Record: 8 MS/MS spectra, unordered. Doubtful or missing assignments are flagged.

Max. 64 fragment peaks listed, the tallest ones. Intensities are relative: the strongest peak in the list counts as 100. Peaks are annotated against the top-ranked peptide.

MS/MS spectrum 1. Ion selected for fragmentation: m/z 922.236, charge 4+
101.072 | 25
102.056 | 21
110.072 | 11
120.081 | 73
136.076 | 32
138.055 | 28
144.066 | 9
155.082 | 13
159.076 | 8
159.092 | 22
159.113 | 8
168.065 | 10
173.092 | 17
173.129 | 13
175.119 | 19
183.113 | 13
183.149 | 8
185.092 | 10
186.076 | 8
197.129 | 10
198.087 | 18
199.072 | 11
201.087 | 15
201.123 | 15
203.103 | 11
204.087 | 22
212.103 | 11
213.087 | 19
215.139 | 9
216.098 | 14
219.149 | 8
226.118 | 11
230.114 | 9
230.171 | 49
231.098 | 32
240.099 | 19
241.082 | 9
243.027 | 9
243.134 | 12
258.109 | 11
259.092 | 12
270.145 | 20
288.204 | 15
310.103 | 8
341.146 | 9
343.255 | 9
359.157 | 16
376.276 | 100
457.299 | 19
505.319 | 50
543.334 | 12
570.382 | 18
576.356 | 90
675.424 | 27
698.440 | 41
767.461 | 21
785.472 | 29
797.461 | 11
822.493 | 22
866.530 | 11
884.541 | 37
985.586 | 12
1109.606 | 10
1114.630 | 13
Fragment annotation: -
Possible sequences: unassigned

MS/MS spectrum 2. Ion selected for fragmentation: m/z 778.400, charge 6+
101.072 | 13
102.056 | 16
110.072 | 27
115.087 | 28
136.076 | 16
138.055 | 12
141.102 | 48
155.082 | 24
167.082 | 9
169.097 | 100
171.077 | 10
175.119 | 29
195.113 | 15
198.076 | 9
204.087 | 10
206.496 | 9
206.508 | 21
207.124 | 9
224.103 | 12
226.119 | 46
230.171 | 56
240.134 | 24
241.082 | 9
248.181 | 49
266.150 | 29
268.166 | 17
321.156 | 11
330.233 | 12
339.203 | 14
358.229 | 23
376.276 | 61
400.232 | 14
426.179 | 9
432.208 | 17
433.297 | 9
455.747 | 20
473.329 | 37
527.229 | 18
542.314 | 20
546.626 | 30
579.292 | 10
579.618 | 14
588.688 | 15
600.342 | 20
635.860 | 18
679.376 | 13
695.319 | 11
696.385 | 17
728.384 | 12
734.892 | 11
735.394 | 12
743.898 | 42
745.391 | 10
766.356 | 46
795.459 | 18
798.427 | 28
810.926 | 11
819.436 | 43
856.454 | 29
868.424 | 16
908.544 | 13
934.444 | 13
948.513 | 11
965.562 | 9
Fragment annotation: -
Possible sequences: no peptide assigned

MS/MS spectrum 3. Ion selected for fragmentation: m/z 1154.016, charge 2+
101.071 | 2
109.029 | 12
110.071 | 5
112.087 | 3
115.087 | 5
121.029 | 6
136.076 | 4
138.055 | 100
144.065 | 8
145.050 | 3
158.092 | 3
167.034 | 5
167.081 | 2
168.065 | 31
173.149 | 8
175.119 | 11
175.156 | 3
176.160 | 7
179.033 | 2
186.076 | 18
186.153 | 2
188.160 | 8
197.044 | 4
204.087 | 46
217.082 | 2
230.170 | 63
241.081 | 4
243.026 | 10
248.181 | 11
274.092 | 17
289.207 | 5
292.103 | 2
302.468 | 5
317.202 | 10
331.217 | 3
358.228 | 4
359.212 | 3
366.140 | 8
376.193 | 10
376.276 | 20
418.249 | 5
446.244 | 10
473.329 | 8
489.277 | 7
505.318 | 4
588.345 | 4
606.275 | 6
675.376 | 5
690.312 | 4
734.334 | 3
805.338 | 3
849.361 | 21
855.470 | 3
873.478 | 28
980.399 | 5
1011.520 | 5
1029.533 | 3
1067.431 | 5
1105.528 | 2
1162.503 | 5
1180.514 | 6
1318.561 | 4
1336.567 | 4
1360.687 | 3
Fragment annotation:
175.119: y1
376.193: y4
489.277: y5
588.345: y6
675.376: y7
873.478: y9
317.202: b1
446.244: b2
606.275: b3
734.334: b4
849.361: b5
980.399: b6
1067.431: b7
1180.514: b8
158.092: y1-NH3
855.470: y9-H2O
1029.533: y11-H3PO4
1360.687: y14-H3PO4
1162.503: b8-H2O
1336.567: b10-H3PO4
289.207: a1
418.249: a2
101.071: immonium Q
112.087: immonium R-NH3
230.170: cleaved tag
Possible sequences: {"[TMT6plex]-SEC[Carbamidomethyl]QDMSLSS[Phospho]PTSVLGGSR": "90%", "[TMT6plex]-SEC[Carbamidomethyl]QDMSLS[Phospho]SPTSVLGGSR": "5%"}
The peaks do not settle the modification site.
Formula: C86[13C]4H153N25[15N]O38PS2 | Explained intensity: 37% | Residues whose order the peaks leave open: S9-S10, P11-T12, G16-S18

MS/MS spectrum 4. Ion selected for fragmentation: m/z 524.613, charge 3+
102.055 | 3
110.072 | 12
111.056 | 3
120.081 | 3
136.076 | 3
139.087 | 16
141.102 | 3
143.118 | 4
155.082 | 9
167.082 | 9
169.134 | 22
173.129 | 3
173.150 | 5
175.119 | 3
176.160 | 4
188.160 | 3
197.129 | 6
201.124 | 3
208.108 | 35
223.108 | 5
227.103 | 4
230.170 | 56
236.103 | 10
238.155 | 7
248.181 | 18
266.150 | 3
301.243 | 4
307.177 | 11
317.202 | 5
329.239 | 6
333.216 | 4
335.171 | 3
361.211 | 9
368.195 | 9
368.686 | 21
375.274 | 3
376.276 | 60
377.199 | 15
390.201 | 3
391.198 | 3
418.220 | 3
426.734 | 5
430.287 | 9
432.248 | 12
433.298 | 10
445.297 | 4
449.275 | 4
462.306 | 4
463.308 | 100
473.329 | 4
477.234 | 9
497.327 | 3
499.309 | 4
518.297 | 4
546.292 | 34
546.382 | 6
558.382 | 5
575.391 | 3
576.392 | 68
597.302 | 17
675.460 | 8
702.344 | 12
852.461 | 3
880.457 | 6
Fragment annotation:
376.276: y1
463.308: y2
576.392: y3
675.460: y4
361.211: b1
432.248: b2
546.292: b3
445.297: y2-H2O
558.382: y3-H2O
702.344: b5-H3PO4
333.216: a1
518.297: a3
169.134: PV-CO internal
173.129: LS-CO internal
197.129: PV internal
201.124: LS internal
230.170: cleaved tag
Possible sequences: {"[TMT6plex]-MANSS[Phospho]PVLSK[TMT6plex]": "80%", "[TMT6plex]-MANS[Phospho]SPVLSK[TMT6plex]": "15%"}
The peaks do not settle the modification site.

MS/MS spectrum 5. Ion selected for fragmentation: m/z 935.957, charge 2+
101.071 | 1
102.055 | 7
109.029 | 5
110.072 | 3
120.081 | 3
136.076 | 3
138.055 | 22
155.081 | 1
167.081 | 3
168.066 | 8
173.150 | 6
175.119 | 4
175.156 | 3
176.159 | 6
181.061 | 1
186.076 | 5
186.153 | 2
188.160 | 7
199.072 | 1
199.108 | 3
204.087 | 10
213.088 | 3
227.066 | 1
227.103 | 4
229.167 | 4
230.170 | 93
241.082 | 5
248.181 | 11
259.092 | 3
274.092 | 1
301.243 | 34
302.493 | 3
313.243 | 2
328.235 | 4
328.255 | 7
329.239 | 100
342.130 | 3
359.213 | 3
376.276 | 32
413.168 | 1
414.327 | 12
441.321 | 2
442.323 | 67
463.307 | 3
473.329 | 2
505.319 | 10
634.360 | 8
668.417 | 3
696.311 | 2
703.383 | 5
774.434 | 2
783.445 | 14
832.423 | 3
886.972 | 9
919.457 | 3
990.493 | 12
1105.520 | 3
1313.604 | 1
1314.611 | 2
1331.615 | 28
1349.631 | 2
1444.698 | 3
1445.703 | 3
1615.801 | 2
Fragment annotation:
376.276: y1
505.319: y2
634.360: y3
329.239: b1
442.323: b2
668.417: b4
783.445: b5
703.383: y4-H3PO4
832.423: y5-H3PO4
919.457: y6-H3PO4
990.493: y7-H3PO4
1105.520: y8-H3PO4
1331.615: y10-H3PO4
1444.698: y11-H3PO4
301.243: a1
414.327: a2
886.972: prec-H3PO4++
199.108: PE-CO internal
227.103: PE internal
241.082: EE-H2O internal
259.092: EE internal
342.130: PED internal
413.168: PEDA internal
102.055: immonium E
230.170: cleaved tag
1445.703: y11-H3PO4 M+1
Possible sequences: {"[TMT6plex]-VIPEDASES[Phospho]EEK[TMT6plex]": "85%", "[TMT6plex]-VIPEDAS[Phospho]ESEEK[TMT6plex]": "15%"}
The peaks do not settle the modification site.
Formula: C71[13C]8H130N15[15N]2O32P | Explained intensity: 76% | Residues whose order the peaks leave open: P3-E4, A6-S9

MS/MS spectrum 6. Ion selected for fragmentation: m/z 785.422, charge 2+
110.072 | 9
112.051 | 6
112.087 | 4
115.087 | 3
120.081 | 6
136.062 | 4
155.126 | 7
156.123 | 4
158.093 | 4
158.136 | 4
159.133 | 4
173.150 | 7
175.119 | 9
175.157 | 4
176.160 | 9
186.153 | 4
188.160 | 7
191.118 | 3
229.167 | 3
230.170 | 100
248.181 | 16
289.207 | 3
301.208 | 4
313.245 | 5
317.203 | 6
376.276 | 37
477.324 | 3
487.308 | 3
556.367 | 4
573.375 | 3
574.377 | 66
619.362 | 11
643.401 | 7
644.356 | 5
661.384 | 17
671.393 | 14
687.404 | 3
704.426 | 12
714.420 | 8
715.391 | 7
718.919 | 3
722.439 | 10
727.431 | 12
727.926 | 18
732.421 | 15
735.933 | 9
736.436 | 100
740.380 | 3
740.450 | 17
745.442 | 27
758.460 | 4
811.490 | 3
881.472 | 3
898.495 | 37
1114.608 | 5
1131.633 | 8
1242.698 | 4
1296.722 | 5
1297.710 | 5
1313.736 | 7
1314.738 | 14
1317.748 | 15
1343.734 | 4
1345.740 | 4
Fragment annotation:
376.276: y1
477.324: y2
574.377: y3
317.203: b1
661.384: b4
732.421: b5
556.367: y3-H2O
643.401: y4-H3PO4
740.450: y5-H3PO4
644.356: b4-NH3
715.391: b5-NH3
898.495: b7-H3PO4
289.207: a1
704.426: a5
736.436: prec-H3PO4++
112.087: immonium R-NH3
230.170: cleaved tag
Possible sequences: {"[TMT6plex]-SSTRAPS[Phospho]PTK[TMT6plex]": "99%"}
Formula: C58[13C]8H115N16[15N]2O23P | Explained intensity: 58% | Residues whose order the peaks leave open: S2-R4, P6-S7

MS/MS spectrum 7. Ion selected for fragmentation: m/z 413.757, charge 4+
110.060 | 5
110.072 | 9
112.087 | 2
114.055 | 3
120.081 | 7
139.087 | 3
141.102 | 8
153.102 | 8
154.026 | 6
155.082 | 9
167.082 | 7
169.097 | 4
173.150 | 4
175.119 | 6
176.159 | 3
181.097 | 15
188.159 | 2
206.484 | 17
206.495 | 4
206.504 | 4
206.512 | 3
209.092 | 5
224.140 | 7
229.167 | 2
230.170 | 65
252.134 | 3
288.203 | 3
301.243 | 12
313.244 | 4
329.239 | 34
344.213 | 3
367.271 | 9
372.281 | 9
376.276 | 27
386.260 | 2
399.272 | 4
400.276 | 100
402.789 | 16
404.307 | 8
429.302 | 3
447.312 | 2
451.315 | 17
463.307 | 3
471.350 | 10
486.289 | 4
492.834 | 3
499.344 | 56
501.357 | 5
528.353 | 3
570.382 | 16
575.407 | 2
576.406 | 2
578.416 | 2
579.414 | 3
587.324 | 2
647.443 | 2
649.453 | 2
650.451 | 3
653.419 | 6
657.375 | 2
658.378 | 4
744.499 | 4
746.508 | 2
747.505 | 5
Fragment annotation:
376.276: y1
367.271: y2++
402.789: y3++
451.315: y4++
329.239: b1
400.276: b2
499.344: b3
570.382: b4
492.834: y5-H3PO4++
528.353: y6-H3PO4++
653.419: b5-H3PO4
301.243: a1
372.281: a2
471.350: a3
141.102: PA-CO internal
169.097: PA internal
429.302: AK[TMT6plex] internal
230.170: cleaved tag
Possible sequences: {"[TMT6plex]-VAVAT[Phospho]PAK[TMT6plex]K[TMT6plex]": "99%"}
Formula: C64[13C]12H134N14[15N]3O20P | Explained intensity: 66% | Residues whose order the peaks leave open: none

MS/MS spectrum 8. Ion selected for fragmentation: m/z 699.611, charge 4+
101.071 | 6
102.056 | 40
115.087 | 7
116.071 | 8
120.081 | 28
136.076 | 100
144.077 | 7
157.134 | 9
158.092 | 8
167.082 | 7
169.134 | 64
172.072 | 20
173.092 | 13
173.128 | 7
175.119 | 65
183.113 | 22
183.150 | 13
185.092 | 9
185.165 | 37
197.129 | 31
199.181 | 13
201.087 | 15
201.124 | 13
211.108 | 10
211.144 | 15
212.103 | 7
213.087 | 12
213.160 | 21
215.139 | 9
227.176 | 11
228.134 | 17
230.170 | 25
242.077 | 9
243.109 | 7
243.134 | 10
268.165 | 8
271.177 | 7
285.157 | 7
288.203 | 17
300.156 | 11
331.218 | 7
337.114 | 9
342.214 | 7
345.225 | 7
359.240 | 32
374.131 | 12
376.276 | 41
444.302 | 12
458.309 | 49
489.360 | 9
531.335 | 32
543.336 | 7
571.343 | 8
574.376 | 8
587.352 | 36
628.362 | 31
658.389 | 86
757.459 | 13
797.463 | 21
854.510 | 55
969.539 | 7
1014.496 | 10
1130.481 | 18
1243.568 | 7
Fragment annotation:
175.119: y1
288.203: y2
359.240: y3
458.309: y4
587.352: y5
658.389: y6
757.459: y7
854.510: y8
969.539: y9
331.218: b1
444.302: b2
531.335: b3
1130.481: b8
1243.568: b9
158.092: y1-NH3
271.177: y2-NH3
342.214: y3-NH3
268.165: PVA internal
285.157: LNG internal
300.156: VAE internal
374.131: NGSD internal
102.056: immonium E
230.170: cleaved tag
Possible sequences: {"[TMT6plex]-TLSS[Phospho]SDTELLVLNGSDPVAEVAIR": "55%", "[TMT6plex]-TLSSS[Phospho]DTELLVLNGSDPVAEVAIR": "35%", "[TMT6plex]-TLSSSDT[Phospho]ELLVLNGSDPVAEVAIR": "5%"}
The peaks do not settle the modification site.

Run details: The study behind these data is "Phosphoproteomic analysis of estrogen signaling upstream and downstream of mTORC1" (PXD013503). The sample derives from Homo sapiens. Cells digested with trypsin, TMT-labelled, phosphopeptide-enriched and fractionated; LC-MS/MS on a Q Exactive. Data acquired on Q Exactive.